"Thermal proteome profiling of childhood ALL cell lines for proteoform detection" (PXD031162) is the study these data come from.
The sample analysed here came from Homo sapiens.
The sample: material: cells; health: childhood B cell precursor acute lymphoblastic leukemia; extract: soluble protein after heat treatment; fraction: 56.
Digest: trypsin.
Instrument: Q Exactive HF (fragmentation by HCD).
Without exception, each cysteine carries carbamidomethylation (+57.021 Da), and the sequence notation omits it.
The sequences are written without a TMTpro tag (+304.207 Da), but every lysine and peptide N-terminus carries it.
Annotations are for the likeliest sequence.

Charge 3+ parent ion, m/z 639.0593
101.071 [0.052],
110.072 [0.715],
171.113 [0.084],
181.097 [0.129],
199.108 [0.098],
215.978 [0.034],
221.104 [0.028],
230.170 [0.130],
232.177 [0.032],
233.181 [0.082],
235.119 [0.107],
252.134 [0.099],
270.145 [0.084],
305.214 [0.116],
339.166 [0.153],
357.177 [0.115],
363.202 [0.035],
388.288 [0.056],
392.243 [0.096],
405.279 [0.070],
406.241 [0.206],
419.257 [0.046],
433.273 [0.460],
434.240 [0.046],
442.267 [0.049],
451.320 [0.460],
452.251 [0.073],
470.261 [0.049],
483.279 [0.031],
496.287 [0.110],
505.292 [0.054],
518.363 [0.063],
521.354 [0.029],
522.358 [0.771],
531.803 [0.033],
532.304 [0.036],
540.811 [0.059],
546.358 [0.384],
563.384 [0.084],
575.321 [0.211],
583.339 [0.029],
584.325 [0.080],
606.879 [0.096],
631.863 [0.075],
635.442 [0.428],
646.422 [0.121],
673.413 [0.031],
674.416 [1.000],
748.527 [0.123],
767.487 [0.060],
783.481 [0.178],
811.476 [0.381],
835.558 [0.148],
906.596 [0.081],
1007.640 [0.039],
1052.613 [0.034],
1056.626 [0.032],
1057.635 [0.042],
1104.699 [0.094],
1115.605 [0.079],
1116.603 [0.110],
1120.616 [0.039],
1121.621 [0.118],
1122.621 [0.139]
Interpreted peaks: 451.32 [y_1 +K], 522.36 [y_2 +A], 635.44 [y_3 +I], 748.53 [y_4 +L], 835.56 [y_5 +S], 906.60 [y_6 +A], 1007.64 [y_7 +T], 1104.70 [y_8 +P], 433.27 [b_1 +Q], 546.36 [b_2 +I], 674.42 [b_3 +Q], 811.48 [b_4 +H], 406.24 [b_4 2+], 505.29 [b_6 2+ +PT], 540.81 [b_7 2+ +A], 584.33 [b_8 2+ +S], 496.29 [b_6-H2O 2+], 531.80 [b_7-H2O 2+], 575.32 [b_8-H2O 2+], 631.86 [b_9-H2O 2+], 405.28 [a_1], 518.36 [a_2], 646.42 [a_3], 783.48 [a_4], 171.11 [internal PT-CO], 181.10 [internal PT-H2O], 199.11 [internal PT], 235.12 [internal HP], 252.13 [internal PTA-H2O], 270.15 [internal PTA], 357.18 [internal PTAS], 470.26 [internal PTASL], 101.07 [Q immonium], 110.07 [H immonium], 305.21 [cleaved tag], 532.30 [b_7-H2O 2+ isotope]
Sequence: QIQHPTASLIAK
Confidence in the match: 0.99
Not ruled out: n/a
Mods: only the fixed ones; Chemical formula: C74[13C]14H149N19[15N]4O23; Monoisotopic mass: 1914.1548 Da; Error: +0.7 ppm; Intensity explained: 80%; Bond coverage: 11 of 11; Neutral mass: 1914.156 Da; Specificity: one end was not made by the enzyme